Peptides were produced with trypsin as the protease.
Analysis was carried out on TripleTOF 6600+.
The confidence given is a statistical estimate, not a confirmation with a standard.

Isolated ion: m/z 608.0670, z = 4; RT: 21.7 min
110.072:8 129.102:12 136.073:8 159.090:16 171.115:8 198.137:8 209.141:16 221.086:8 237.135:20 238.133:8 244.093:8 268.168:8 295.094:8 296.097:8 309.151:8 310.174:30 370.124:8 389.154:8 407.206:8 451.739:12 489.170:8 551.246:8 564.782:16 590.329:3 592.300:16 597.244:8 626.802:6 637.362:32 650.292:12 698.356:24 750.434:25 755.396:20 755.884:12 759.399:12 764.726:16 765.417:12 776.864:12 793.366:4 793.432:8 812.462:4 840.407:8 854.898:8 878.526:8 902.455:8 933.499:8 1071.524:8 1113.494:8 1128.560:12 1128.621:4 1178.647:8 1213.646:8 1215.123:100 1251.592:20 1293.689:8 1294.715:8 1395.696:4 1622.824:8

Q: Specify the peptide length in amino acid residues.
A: Residues: 20.

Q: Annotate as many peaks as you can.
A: y2 = 310.174, y5 = 637.362, y6 = 750.434, y7 = 878.526, y9 = 1178.647, y10 = 1293.689, y12++ = 755.396, y13 = 1622.824, y19+++ = 764.726, b2 = 237.135, b5 = 551.246, b11 = 1251.592, b14++ = 840.407, y1-H2O = 129.102, b8-H2O++ = 451.739, a2 = 209.141, parent++ = 1215.123, Imm-H = 110.072, Imm-Y = 136.073, Imm-W = 159.090

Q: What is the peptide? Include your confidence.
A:
1. HVAENQKIESDWNKLVVEYK (0.99)

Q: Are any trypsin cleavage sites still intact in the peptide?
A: The missed-cleavage count is 2, with no cut after K7 and K14.

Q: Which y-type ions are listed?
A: y2, y5, y6, y7, y9, y10, y12, y13 and y19.